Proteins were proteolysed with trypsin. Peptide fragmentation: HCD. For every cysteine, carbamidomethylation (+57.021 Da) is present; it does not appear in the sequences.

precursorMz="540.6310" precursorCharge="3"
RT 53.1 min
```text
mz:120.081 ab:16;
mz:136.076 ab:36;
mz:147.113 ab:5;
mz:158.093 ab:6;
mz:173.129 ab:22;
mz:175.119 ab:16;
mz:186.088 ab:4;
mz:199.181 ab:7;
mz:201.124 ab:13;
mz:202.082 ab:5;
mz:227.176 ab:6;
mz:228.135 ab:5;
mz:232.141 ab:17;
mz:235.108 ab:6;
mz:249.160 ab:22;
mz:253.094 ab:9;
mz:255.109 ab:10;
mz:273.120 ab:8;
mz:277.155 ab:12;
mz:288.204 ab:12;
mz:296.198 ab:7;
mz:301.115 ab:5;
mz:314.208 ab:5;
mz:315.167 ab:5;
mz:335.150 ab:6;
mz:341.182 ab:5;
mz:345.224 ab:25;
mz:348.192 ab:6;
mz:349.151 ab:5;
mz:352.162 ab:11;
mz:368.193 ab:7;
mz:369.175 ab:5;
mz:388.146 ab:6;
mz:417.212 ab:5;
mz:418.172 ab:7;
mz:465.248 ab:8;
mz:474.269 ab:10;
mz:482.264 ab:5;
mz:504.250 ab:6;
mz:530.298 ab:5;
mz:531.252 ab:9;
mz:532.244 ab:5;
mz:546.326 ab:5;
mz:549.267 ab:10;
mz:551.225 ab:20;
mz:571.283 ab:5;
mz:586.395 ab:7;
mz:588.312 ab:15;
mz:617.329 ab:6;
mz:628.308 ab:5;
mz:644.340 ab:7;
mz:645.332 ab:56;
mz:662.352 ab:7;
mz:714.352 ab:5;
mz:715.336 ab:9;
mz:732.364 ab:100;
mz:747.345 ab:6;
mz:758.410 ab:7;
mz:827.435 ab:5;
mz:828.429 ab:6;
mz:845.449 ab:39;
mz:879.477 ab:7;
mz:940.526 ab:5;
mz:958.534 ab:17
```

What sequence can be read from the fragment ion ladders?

The precursor, m/z 540.6310 with charge state 3+, has neutral mass 1618.871 Da.

y ladder, read from the C-terminal end, beginning with water plus a proton (19.018):
y1 175.119: +156.101 = R
y2 232.141: +57.022 = G
y3 345.224: +113.083 = L/I
y4 474.269: +129.045 = E
y5 588.312: +114.043 = N
y6 645.332: +57.020 = G
y7 732.364: +87.032 = S
y8 845.449: +113.085 = L/I
y9 958.534: +113.085 = L/I
From the final y ion to the whole peptide (MH+): 661.34 = residues left unassigned

b series, N-terminal residue first, counted from a proton (1.007):
b2 277.155: +276.148 = a gap (could be L/I + Y, in either order)
b3 348.192: +71.037 = A
b5 549.267: +201.075 = a gap (could be N + S, in either order)
b6 662.352: +113.085 = L/I

Result: [276.148]A[201.075]LLLSGNELGR, incomplete where a mass is shown. Any L could be I.

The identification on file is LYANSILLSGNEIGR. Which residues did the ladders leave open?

The gap of 276.148 is LY, calculated 276.147.
The gap of 201.075 is NS, calculated 201.075.
Peptide mass: 1618.868 Da (calculated).

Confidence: high
Fragment assignments: 175.12 y1; 232.14 y2; 345.22 y3; 474.27 y4; 588.31 y5; 645.33 y6; 732.36 y7; 845.45 y8; 958.53 y9; 277.16 b2; 348.19 b3; 549.27 b5; 662.35 b6; 158.09 y1-NH3; 571.28 y5-NH3; 628.31 y6-NH3; 714.35 y7-H2O; 715.34 y7-NH3; 827.44 y8-H2O; 828.43 y8-NH3; 940.53 y9-H2O; 531.25 b5-H2O; 532.24 b5-NH3; 644.34 b6-H2O; 758.41 b7-NH3; 249.16 a2; 173.13 internal SI-CO; 186.09 internal AN; 199.18 internal IL-CO; 201.12 internal SI; 202.08 internal NS; 227.18 internal IL; 235.11 internal YA; 255.11 internal ANS-H2O; 273.12 internal ANS; 296.20 internal SIL-H2O; 301.12 internal GNE; 314.21 internal SIL; 315.17 internal NSI; 349.15 internal YAN; 388.15 internal SGNE; 136.08 imm(Y)